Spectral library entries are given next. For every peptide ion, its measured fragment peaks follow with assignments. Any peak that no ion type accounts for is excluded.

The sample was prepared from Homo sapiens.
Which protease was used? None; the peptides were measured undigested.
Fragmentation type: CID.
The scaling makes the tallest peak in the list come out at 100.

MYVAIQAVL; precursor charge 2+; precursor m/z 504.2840
171.113	3 = int. VA
231.170	6 = y2
295.111	3 = b2
302.207	16 = y3
394.176	3 = b3
412.256	3 = y4-H2O
430.266	95 = y4
465.216	6 = b4
543.351	5 = y5
550.306	4 = a5
578.301	100 = b5
614.387	4 = y6
706.360	38 = b6
777.397	39 = b7
876.466	99 = b8
Assignment confidence: confident